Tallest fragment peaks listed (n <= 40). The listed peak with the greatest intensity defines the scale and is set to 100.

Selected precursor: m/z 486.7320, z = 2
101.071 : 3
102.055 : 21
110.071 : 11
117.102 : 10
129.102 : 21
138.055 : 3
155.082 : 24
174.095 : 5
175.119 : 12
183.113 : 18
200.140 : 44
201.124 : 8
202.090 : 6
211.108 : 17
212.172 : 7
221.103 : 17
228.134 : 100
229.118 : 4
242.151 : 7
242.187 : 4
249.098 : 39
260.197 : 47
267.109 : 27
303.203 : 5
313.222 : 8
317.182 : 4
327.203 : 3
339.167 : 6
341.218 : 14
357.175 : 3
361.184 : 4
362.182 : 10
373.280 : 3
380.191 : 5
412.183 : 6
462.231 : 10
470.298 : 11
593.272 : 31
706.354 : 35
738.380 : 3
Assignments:
- y1, 175.119
- y3, 361.184
- y4, 462.231
- y5, 593.272
- y6, 706.354
- b2, 267.109
- b3, 380.191
- b2-H2O, 249.098
- b3-H2O, 362.182
- a1, 102.055
- immonium H, 110.071
Best match: EHLMTGER
Confidence: confident
Molecular formula: C39H65N13O14S
Calculated mass: 971.4495 Da
Mass error: -0.0 ppm
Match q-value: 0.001
Protein's organism: Bacillus subtilis
Measured neutral mass: 971.449 Da
Stretches of unproven order: E1-H2, G6-E7

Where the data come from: In terms of species, the sample is from Bacillus subtilis subsp. subtilis str. 168. Conditions of this sample: strain: 168. Proteins were cut into peptides with trypsin. Spectrometer: Q Exactive.